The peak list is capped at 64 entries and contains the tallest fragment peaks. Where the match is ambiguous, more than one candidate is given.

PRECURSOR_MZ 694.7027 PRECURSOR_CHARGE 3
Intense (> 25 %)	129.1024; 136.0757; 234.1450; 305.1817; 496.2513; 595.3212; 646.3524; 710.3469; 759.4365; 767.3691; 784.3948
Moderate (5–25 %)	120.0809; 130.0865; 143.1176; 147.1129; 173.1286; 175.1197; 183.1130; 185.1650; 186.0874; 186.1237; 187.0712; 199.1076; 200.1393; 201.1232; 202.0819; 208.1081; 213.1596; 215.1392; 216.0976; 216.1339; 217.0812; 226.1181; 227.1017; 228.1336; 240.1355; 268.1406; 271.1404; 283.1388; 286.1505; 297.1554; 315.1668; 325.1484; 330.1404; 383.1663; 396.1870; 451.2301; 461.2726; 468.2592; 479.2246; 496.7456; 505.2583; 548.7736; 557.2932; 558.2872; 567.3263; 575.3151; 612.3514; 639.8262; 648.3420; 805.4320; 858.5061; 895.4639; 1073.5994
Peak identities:
y1 147.1129
y2 234.1450
y3 305.1817
y5 461.2726
y6 575.3151
y7 646.3524
y8 759.4365
y9 858.5061
y11 1073.5994
b2 268.1406
b3 383.1663
b4 496.2513
b5 595.3212
b6 710.3469
b7 767.3691
b8 895.4639
b9²⁺ 505.2583
b10²⁺ 548.7736
y1-H2O 129.1024
y1-NH3 130.0865
y2-H2O 216.1339
y6-NH3 558.2872
y7-NH3²⁺ 315.1668
b4-NH3 479.2246
b9-NH3²⁺ 496.7456
a4 468.2592
a5 567.3263
int(IV-CO) 185.1650
int(AN) 186.0874
int(GK) 186.1237
int(QV-CO) 200.1393
int(NS) 202.0819
int(IV) 213.1596
int(SQ) 216.0976
int(QV) 228.1336
int(NGV) 271.1404
int(NSQ) 330.1404
Peptide call: [Gln->pyro-Glu]-QRDIVDGKNSQVLANGVASK
ID confidence: 99%
Mods: cyclisation to pyroglutamate on the N-terminus
Calculated monoisotopic mass: 2081.0865 Da
Intensity explained: 74%
Bonds covered: 17 of 19
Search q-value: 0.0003
From protein: 40S ribosomal protein S18 (AA0117_g1070, A0A177DXZ8)
Residues the ladder does not order: Q1-R2, G16-V17

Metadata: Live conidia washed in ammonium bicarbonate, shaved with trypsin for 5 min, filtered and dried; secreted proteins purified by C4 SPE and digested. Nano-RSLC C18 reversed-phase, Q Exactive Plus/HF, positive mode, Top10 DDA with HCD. Conditions of this sample: organism: Alternaria alternata; material: resting conidia. The protease used was trypsin.